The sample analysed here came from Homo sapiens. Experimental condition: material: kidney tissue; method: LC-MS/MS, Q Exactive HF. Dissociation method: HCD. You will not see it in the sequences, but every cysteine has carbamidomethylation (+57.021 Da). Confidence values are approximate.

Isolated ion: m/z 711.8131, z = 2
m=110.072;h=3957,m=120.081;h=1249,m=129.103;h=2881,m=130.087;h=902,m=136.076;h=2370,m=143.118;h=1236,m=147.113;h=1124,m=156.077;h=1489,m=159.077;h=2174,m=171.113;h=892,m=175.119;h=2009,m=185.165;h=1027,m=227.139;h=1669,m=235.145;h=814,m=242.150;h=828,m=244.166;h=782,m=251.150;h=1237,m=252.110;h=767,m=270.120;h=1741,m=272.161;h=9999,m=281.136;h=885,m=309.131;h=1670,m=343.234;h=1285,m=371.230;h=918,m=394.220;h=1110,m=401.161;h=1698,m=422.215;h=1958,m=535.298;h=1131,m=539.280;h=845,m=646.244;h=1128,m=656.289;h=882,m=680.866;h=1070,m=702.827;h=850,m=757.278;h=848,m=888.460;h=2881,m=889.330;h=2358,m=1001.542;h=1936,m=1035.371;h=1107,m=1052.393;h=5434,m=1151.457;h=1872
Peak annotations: 110.072 (imm. H), 136.076 (imm. Y), 143.118 (internal GL-CO), 156.077 (y1), 159.077 (b2), 171.113 (internal GL), 244.166 (a3), 252.110 (y2-H2O), 270.120 (y2), 272.161 (b3), 343.234 (a4), 371.230 (b4), 401.161 (y3), 646.244 (y5), 757.278 (y6-NH3), 889.330 (y7), 1035.371 (y8-NH3), 1052.393 (y8), 1151.457 (y9)
Candidates:
1. TGLVYDQNMMNH (prob. 99%)
Modified residues: none
Chemical formula: C59H91N17O20S2
Matched intensity: 59%
Source protein: Protein deacetylase HDAC6 (HDAC6, Q9UBN7)
Protein positions: 481-492
Protein's organism: Homo sapiens